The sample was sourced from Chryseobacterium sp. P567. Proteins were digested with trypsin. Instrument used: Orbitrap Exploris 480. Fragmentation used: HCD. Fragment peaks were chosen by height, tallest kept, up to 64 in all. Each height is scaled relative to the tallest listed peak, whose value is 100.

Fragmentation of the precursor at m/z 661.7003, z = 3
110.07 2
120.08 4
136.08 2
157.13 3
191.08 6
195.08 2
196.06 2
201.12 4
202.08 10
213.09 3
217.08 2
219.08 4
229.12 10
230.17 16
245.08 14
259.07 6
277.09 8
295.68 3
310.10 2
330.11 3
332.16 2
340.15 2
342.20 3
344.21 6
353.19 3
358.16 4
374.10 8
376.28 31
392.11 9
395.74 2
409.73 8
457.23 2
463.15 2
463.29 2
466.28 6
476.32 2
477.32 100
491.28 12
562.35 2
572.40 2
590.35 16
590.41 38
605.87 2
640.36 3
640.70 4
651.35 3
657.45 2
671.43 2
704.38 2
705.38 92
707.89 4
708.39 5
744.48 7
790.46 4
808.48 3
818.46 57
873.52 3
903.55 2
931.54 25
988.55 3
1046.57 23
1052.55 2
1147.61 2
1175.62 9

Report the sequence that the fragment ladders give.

The precursor's neutral mass is 1982.079 Da, given m/z 661.7003 and charge 3+.

Series: y; read from: C-terminus; start: water plus a proton (19.018):
y1 376.28: +357.26 = K(+229.16)
y2 477.32: +101.04 = T
y3 590.41: +113.09 = L/I
y5 808.48: +218.07 = a gap, perhaps A + M(+15.99), or M + S
y7 1052.55: +244.07 = a gap, perhaps D + E, or M(+15.99) + P
Interval from the last y ion to the full peptide (MH+): 930.54 = a stretch that the mass alone does not identify

The b series goes from the N-terminus, and its starting value is a proton (1.007):
b1 344.21: +343.20 = N with the terminal +229.16
b2 491.28: +147.07 = F
b3 590.35: +99.07 = V
b4 705.38: +115.03 = D
b5 818.46: +113.08 = L/I
b6 931.54: +113.08 = L/I
b7 1046.57: +115.03 = D
b8 1175.62: +129.05 = E

Combined: (tmt)-NFVDLLDE[gap 218.07]LTK(tmt). These steps give only the mass of each gap. Read L as L or I.

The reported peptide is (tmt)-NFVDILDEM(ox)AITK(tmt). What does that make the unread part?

218.07 = M(ox)A (calculated 218.073)
Its calculated mass is 1982.080 Da, and the precursor gives 1982.079.

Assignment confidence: 99%
Fragment annotation:
120.08	imm. F
191.08	M(ox)A-28 internal
201.12	DI-28 internal
217.08	DE-28 internal
219.08	M(ox)A internal
229.12	DI internal
230.17	intact tag
245.08	DE internal
259.07	EM(ox)-18 internal
277.09	EM(ox) internal
332.16	M(ox)AI internal
340.15	LDE-18 internal
342.20	DIL internal
344.21	b1
358.16	LDE internal
374.10	DEM(ox)-18 internal
376.28	y1
392.11	DEM(ox) internal
395.74	y5-18(2+)
457.23	DILD internal
463.15	DEM(ox)A internal
463.29	a2
477.32	y2
491.28	b2
562.35	a3
572.40	y3-18
590.35	b3
590.41	y3
640.36	p-64(3+)
640.70	p-64(3+) 13C
705.38	b4
744.48	y5-64
790.46	y5-18
808.48	y5
818.46	b5
873.52	y6-64
903.55	a6
931.54	b6
988.55	y7-64
1046.57	b7
1052.55	y7
1175.62	b8